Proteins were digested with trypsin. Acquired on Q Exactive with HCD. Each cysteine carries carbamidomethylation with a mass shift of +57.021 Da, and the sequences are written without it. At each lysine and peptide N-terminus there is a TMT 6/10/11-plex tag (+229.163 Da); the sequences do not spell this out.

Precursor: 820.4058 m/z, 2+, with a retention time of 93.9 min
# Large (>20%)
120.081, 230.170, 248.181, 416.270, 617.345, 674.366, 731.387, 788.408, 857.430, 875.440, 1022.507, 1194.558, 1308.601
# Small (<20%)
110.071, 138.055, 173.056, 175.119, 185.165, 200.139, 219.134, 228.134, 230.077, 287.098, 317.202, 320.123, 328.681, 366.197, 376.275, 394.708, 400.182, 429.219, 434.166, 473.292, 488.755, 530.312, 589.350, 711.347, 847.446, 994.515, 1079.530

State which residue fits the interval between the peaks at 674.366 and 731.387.
Spacing 57.021 -> glycine (G), residue mass 57.021.

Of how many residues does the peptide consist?
16 amino acid residues.

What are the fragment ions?
219.134: y2 | 317.202: b1 | 416.270: b2 | 473.292: b3 | 530.312: b4 | 617.345: b5 | 674.366: b6 | 731.387: b7 | 788.408: b8 | 875.440: b9 | 1022.507: b10 | 1079.530: b11 | 1194.558: b12 | 1308.601: b13 | 857.430: b9-H2O | 589.350: a5 | 847.446: a9 | 994.515: a10 | 173.056: int GD | 200.139: int NL-CO | 228.134: int NL | 230.077: int DN | 287.098: int GDN | 320.123: int FGD | 400.182: int GDNL | 434.166: int FGDN | 120.081: immonium F | 230.170: tag ion

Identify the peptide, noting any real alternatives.
1. SVGGSGGGSFGDNLVT	99%

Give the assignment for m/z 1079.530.
m/z 1079.530 represents b11, namely the first 11 residues (SVGGSGGGSFG), charge 1+.

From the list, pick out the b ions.
b1, b2, b3, b4, b5, b6, b7, b8, b9, b10, b11, b12 and b13.

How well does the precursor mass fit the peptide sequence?
Theoretical m/z 820.4099; mass error -5.0 ppm.

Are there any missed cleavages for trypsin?
There are none.